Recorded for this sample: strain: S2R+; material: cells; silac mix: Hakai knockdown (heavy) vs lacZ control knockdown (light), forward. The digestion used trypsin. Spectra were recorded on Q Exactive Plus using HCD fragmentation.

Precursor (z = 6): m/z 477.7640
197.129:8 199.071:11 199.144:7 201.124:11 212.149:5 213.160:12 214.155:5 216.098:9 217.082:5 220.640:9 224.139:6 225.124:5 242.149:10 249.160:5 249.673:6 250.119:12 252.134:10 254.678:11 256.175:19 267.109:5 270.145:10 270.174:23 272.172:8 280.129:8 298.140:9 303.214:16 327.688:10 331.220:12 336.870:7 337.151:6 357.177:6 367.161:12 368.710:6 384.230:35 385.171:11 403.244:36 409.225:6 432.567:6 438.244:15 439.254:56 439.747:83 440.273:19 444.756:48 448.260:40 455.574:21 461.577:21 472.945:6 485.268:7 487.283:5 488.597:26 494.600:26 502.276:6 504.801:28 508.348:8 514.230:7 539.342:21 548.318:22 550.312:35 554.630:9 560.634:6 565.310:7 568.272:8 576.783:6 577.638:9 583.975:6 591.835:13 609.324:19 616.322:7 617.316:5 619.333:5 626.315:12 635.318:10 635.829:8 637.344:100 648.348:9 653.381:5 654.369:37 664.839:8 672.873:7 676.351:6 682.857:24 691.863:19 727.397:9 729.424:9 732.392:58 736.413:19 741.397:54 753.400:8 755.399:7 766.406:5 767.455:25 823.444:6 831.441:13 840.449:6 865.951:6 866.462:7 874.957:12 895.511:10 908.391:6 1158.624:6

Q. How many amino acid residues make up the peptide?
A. It contains 25 residues.

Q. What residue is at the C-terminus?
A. Arginine, written R.

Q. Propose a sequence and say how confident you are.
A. LVEHHLSTLQHSVPTSSLQLDVHKR
Conf.: high, 99%
Lower-ranked matches: none

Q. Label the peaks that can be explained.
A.
ion	m/z
int VP	197.129
int LS	201.124
b2	213.160
int LQ-CO	214.155
y3(2+)	220.640
int LQ	242.149
int EH	267.109
y4(2+)	270.174
y2	303.214
y5(2+)	327.688
y8(3+)	336.870
int QLD	357.177
y6(2+)	384.230
b11(3+)	432.567
y7-H2O(2+)	439.254
y7-NH3(2+)	439.747
y3	440.273
y7(2+)	448.260
b12(3+)	461.577
b13(3+)	494.600
y8(2+)	504.801
y4	539.342
y9(2+)	548.318
b15(3+)	560.634
y10(2+)	591.835
b5	616.322
y5-NH3	637.344
b11(2+)	648.348
y5	654.369
b12-H2O(2+)	682.857
b12(2+)	691.863
b13-H2O(2+)	732.392
b13(2+)	741.397
y6	767.455
b15-H2O(2+)	831.441
b15(2+)	840.449
b16-H2O(2+)	874.957
y7	895.511
b10	1158.624

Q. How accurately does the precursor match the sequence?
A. Expected m/z 477.7624; deviation +3.3 ppm.

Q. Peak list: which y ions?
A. y2, y3, y4, y5, y6, y7, y8, y9 and y10.